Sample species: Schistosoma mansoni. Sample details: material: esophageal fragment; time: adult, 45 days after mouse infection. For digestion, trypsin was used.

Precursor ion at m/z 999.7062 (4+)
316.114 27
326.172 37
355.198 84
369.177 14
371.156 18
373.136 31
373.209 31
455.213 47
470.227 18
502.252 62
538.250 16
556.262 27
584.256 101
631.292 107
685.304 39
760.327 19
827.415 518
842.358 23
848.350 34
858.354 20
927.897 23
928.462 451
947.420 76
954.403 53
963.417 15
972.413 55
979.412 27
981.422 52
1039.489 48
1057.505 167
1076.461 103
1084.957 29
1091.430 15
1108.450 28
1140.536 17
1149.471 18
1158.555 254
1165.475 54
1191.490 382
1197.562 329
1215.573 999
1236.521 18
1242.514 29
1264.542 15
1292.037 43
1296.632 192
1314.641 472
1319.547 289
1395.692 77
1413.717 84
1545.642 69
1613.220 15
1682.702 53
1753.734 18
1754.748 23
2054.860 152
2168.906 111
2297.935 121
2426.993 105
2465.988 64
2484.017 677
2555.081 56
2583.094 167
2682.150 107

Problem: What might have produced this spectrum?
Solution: FADDRNEVEDQPEHATAENEEGVVVGTETPVEEEPK
ID confidence: very high

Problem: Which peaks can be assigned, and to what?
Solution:
y(3) +EPK: 373.209
y(4) +E: 502.252
y(5) +E: 631.292
y(7) +PV: 827.415
y(8) +T: 928.462
y(9) +E: 1057.505
y(10) +T: 1158.555
y(11) +G: 1215.573
y(12) +V: 1314.641
y(13) +V: 1413.717
b(7): 848.350
b(8) +V: 947.420
b(9) +E: 1076.461
b(10) +D: 1191.490
b(11) +Q: 1319.547
b(13) +PE: 1545.642
b(14) +H: 1682.702
b(15) +A: 1753.734
b(16)++ +T: 927.897
b(17)++ +A: 963.417
b(18) +E: 2054.860
b(19) +N: 2168.906
b(19)++: 1084.957
b(20) +E: 2297.935
b(20)++: 1149.471
b(21) +E: 2426.993
b(22) +G: 2484.017
b(22)++: 1242.514
b(23) +V: 2583.094
b(23)++: 1292.037
b(24) +V: 2682.150
y(3)-H2O: 355.198
y(9)-H2O: 1039.489
y(10)-H2O: 1140.536
y(11)-H2O: 1197.562
y(12)-H2O: 1296.632
y(13)-H2O: 1395.692
b(17)-H2O++: 954.403
b(22)-H2O: 2465.988
a(23): 2555.081
int. EEG: 316.114
int. PVE: 326.172
int. EDQ: 373.136
int. PVEE: 455.213
int. PVEEE: 584.256
b(15) iso1: 1754.748

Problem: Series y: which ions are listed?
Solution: y3, y4, y5, y7, y8, y9, y10, y11, y12 and y13.